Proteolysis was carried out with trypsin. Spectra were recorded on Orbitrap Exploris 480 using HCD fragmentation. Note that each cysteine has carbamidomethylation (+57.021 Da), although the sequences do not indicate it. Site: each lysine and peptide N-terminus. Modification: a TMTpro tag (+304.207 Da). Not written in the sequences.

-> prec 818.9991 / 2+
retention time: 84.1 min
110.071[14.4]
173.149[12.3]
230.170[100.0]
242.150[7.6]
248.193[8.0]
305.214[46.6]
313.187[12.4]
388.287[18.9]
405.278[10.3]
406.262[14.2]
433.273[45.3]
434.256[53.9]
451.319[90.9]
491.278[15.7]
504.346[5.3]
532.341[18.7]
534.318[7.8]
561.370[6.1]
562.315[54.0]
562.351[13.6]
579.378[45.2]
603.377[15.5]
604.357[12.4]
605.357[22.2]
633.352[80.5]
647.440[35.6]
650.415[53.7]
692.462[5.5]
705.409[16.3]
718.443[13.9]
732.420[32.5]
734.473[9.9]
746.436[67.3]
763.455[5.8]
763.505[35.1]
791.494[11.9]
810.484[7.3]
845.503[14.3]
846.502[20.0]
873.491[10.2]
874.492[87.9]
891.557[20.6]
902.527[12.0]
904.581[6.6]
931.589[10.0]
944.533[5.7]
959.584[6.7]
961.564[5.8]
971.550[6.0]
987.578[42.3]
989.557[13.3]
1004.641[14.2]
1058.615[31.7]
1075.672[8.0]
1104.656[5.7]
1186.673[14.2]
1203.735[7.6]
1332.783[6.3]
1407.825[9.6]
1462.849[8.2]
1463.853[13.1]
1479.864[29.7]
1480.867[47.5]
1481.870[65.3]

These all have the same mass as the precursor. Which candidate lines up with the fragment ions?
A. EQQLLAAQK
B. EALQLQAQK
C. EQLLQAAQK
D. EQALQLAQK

D, which is EQALQLAQK.

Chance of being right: 99%
Marked peaks: 451.319 [y(1)] | 579.378 [y(2)] | 650.415 [y(3)] | 763.505 [y(4)] | 891.557 [y(5)] | 1004.641 [y(6)] | 1075.672 [y(7)] | 1203.735 [y(8)] | 434.256 [b(1)] | 562.315 [b(2)] | 633.352 [b(3)] | 746.436 [b(4)] | 874.492 [b(5)] | 987.578 [b(6)] | 1058.615 [b(7)] | 1186.673 [b(8)] | 561.370 [y(2)-H2O] | 562.351 [y(2)-NH3] | 406.262 [a(1)] | 534.318 [a(2)] | 605.357 [a(3)] | 718.443 [a(4)] | 846.502 [a(5)] | 959.584 [a(6)] | 810.484 [p-NH3²⁺] | 242.150 [internal LQ] | 313.187 [internal QAL] | 305.214 [tag ion]
Likely interfering peptide: QVAELGSPVK [z=2] - 532.341 [b(2)] | 603.377 [b(3)] | 647.440 [y(3)] | 732.420 [b(4)] | 734.473 [y(4)] | 791.494 [y(5)] | 845.503 [b(5)] | 902.527 [b(6)] | 904.581 [y(6)] | 989.557 [b(7)] | 1104.656 [y(8)]